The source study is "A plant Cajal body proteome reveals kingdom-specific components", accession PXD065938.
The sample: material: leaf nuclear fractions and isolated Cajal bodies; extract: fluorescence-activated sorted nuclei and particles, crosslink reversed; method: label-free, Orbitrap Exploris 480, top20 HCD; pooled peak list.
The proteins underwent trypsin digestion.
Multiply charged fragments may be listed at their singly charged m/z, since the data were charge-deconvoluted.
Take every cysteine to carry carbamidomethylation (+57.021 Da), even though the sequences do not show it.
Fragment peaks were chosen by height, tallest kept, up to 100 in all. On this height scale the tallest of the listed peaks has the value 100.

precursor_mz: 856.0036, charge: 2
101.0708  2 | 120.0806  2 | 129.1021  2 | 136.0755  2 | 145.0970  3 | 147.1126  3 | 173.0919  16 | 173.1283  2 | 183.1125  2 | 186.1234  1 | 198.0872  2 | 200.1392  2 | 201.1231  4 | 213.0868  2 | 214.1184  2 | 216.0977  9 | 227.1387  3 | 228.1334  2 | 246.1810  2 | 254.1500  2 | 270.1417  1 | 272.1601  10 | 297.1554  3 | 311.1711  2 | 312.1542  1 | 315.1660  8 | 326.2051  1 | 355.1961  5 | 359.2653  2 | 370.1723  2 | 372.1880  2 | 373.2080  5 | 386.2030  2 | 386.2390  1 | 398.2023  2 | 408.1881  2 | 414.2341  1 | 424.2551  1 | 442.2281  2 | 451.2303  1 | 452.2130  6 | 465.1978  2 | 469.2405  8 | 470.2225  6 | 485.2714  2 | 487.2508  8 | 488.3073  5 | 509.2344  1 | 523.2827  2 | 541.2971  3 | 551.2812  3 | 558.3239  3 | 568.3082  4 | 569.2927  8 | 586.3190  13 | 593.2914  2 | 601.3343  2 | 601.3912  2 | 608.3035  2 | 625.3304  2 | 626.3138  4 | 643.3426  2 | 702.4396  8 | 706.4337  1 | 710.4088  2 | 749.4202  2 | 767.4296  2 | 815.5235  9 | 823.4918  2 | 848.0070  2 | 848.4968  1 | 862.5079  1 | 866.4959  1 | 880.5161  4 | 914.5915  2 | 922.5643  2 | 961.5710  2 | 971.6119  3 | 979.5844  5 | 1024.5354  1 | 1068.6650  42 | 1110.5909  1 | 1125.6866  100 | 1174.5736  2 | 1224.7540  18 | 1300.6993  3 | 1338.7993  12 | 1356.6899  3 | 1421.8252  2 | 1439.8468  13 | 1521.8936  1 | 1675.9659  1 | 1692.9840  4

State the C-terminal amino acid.
Residue: lysine (K).

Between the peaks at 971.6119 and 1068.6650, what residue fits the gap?
Observed 97.0531, residue mass 97.0528, matched to proline (P).

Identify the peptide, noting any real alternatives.
TAVTNVGPGVITIELVK, 0.99

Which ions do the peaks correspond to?
* 129.1021 = y1-H2O
* 145.0970 = a2
* 147.1126 = y1
* 173.0919 = b2
* 173.1283 = int(VT-CO)
* 183.1125 = int(VT-H2O)
* 186.1234 = int(NV-CO)
* 198.0872 = int(TN-H2O)
* 201.1231 = int(VT)
* 214.1184 = int(NV)
* 216.0977 = int(TN)
* 246.1810 = y2
* 254.1500 = b3-H2O
* 272.1601 = b3
* 297.1554 = int(VTN-H2O)
* 311.1711 = int(VGPG)
* 315.1660 = int(VTN)
* 355.1961 = b4-H2O
* 359.2653 = y3
* 372.1880 = int(TNVG)
* 373.2080 = b4
* 386.2030 = int(AVTN)
* 414.2341 = int(VTNV)
* 469.2405 = b5-H2O
* 470.2225 = b5-NH3
* 487.2508 = b5
* 488.3073 = y4
* 558.3239 = a6
* 568.3082 = b6-H2O
* 569.2927 = b6-NH3
* 586.3190 = b6
* 601.3912 = y5
* 625.3304 = b7-H2O
* 626.3138 = b7-NH3
* 643.3426 = b7
* 702.4396 = y6
* 815.5235 = y7
* 914.5915 = y8
* 971.6119 = y9
* 1068.6650 = y10
* 1125.6866 = y11
* 1224.7540 = y12
* 1338.7993 = y13
* 1421.8252 = y14-H2O
* 1439.8468 = y14
* 1521.8936 = y15-NH3

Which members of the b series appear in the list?
b2, b3, b4, b5, b6 and b7.

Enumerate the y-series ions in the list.
y1, y2, y3, y4, y5, y6, y7, y8, y9, y10, y11, y12, y13 and y14.

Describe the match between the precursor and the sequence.
The deviation from the calculated m/z of 856.0036 is -0.1 ppm.

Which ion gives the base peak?
Peak m/z 1125.6866 -> y11: the last 11 residues (GPGVITIELVK), charge 1+.